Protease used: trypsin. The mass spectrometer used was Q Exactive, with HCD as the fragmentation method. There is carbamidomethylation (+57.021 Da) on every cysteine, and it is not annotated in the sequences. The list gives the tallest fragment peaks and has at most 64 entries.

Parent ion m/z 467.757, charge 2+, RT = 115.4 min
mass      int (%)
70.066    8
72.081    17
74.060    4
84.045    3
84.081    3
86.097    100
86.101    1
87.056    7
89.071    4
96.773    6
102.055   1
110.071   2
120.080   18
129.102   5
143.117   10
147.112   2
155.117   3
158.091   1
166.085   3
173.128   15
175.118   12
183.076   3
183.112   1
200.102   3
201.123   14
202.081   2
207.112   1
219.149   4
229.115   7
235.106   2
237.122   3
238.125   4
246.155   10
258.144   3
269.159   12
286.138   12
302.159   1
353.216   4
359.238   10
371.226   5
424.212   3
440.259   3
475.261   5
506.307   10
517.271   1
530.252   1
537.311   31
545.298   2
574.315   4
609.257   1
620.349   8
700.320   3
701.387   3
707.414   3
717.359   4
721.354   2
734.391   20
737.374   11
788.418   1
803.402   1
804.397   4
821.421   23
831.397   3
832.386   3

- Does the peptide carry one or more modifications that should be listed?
  No, none to report.

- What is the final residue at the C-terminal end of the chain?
  R (arginine).

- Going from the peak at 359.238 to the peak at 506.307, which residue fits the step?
  The gap equals 147.069 and corresponds to phenylalanine (F), which has a residue mass of 147.068.

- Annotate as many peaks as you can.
  175.118: y1 +R, 246.155: y2 +A, 359.238: y3 +L, 506.307: y4 +F, 620.349: y5 +N, 734.391: y6 +N, 821.421: y7 +S, 201.123: b2 +LS, 158.091: y1-NH3, 717.359: y6-NH3, 804.397: y7-NH3, 183.112: b2-H2O, 173.128: a2, 202.081: int SN, 86.097: immonium L/I, 87.056: immonium N, 120.080: immonium F

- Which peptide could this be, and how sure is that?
  LSNNFLAR
P(correct): 99%

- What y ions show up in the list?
  y1, y2, y3, y4, y5, y6 and y7.

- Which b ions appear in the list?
  b2.

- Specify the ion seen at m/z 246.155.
  The ion at m/z 246.155 is y2, corresponding to the last 2 residues (AR), charge 1+.

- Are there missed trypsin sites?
  Zero.